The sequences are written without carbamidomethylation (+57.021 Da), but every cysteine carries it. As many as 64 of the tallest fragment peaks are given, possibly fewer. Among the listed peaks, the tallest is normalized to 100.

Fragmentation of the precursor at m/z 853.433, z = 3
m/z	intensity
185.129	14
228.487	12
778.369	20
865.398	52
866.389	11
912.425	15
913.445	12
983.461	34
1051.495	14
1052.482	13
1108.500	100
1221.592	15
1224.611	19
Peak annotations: y6 778.369, y7 +S 865.398, y8 +W 1051.495, y9 +G 1108.500, y10 +L 1221.592, b2 +IA 185.129, b9 912.425, b10 +A 983.461, b12 +LQ 1224.611
Plausible peptides:
* IAADPTDVEALQILGWSCMLQAR (prob. 90%)
Modified residues: only the fixed ones
Elemental formula: C111H180N30O35S2
Calculated mass: 2557.2669 Da
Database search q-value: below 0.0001
Source protein: MA superfamily peptidase (CCNA_01122, A0A0H3C6I6)
Protein positions: 358-380
Protein's organism: Caulobacter vibrioides
Measured neutral mass: 2557.277 Da
Order not fixed by the main ion series: I1-A2, A3-E9, L11-Q12, C18-R23

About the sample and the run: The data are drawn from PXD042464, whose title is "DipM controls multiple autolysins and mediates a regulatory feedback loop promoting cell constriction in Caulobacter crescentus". Sampled organism(s): Caulobacter vibrioides. Cleaved with trypsin. Fragmentation was carried out by HCD, with Q Exactive Plus as the instrument.